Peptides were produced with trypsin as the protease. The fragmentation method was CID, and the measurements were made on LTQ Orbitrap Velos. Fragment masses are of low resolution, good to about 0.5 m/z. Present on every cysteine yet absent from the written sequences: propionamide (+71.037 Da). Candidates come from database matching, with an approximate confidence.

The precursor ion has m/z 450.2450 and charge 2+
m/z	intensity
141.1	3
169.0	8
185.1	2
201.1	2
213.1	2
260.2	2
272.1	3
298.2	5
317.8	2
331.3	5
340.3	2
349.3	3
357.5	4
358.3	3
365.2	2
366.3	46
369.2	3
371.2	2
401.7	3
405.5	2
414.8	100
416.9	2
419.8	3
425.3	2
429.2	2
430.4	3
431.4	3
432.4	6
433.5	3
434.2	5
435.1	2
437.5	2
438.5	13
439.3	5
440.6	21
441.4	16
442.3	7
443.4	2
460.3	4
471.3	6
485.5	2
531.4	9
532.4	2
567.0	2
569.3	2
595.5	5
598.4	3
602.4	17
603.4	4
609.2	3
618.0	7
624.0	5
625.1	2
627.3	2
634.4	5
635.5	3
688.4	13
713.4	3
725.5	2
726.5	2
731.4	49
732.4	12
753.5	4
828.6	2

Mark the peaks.
331.3 y3 +ALK, 460.3 y4 +E, 531.4 y5 +A, 602.4 y6 +A, 731.4 y7 +E, 366.3 y7^2, 414.8 y8^2 +P, 169.0 b2 +AP, 298.2 b3 +E, 369.2 b4 +A, 569.3 b6 +AE, 753.5 b8 +AL, 713.4 y7-18, 141.1 a2, 532.4 y5+i, 603.4 y6+i, 732.4 y7+i

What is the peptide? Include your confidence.
  APEAAEALK, 99%

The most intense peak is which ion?
For m/z 414.8, the assignment is y8^2: the last 8 residues (PEAAEALK), charge 2+.

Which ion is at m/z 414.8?
The annotation at m/z 414.8 is y8^2, which stands for the last 8 residues (PEAAEALK), charge 2+.